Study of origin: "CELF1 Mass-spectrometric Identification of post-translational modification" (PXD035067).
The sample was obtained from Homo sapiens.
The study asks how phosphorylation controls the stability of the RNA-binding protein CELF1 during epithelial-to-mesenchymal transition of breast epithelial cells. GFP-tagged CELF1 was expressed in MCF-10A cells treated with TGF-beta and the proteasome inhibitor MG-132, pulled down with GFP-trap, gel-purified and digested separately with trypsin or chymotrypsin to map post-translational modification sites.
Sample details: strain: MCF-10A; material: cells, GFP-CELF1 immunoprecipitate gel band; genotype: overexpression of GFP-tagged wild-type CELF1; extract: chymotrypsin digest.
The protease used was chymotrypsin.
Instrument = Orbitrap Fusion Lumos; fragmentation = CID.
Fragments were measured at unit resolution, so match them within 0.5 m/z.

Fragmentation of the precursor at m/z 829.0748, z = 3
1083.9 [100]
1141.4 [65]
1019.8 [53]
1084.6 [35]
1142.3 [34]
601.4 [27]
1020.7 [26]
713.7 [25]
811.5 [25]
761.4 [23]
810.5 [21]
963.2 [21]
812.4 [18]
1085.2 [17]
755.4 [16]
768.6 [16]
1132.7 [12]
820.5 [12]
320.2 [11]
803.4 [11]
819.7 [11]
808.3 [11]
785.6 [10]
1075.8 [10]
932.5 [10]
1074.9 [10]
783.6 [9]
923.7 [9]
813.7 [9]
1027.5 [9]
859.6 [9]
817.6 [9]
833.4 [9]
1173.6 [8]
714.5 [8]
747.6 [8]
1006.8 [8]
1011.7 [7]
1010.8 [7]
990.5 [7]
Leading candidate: LDKVQALEEANNDLENKIQDW (prob. 0.90)
Elemental formula: C107H169N29O39
Monoisotopic mass: 2484.2132 Da
Mass error: -4.3 ppm
Bond coverage: 7 of 20
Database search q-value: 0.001
Source protein: Keratin, type I cytoskeletal 9 (KRT9, P35527)
Species: Homo sapiens
Fragment matches: 320.2: y2; 761.4: b20 3+; 768.6: b7; 803.4: y6; 859.6: y14 2+; 932.5: y7; 963.2: b17 2+; 1006.8: y17-H2O 2+; 1010.8: b18-H2O 2+; 1019.8: b18 2+; 1027.5: y8-H2O; 1074.9: b19-H2O 2+; 1083.9: b19 2+; 1141.4: b20 2+